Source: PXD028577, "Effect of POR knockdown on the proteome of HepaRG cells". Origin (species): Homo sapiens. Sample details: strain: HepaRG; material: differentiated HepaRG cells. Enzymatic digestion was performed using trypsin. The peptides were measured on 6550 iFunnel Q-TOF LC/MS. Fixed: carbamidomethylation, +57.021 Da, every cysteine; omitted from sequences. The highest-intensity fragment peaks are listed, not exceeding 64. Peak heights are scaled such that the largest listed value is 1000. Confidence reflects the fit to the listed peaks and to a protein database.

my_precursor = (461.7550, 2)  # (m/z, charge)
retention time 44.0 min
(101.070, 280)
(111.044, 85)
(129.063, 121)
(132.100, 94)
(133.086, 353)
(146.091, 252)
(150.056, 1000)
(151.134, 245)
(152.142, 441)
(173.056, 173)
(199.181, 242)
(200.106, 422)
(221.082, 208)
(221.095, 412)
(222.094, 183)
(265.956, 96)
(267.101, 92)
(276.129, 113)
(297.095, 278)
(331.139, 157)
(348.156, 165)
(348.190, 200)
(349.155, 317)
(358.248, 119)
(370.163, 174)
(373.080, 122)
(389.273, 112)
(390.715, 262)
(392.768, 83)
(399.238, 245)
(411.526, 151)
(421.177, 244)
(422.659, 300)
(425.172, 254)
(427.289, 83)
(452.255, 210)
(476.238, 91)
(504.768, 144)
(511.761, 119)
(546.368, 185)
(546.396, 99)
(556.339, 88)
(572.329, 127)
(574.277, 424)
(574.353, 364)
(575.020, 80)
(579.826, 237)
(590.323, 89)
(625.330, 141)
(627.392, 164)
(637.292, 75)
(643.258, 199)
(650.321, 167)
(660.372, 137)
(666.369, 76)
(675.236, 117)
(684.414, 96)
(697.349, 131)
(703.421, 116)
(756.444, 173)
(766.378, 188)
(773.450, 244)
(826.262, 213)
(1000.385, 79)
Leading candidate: LISLFQAM (confidence 95%)
Calculated mass: 921.4994 Da
Explained intensity: 29%
Bonds covered: 4 of 7
Peptide ends: one end was not made by the enzyme
Fragment ions:
150.056  y1
221.095  y2
349.155  y3
427.289  b4
574.353  b5
773.450  b7
331.139  y3-H2O
556.339  b5-H2O
684.414  b6-H2O
756.444  b7-NH3
199.181  a2
348.190  int(SLF)
101.070  imm. Q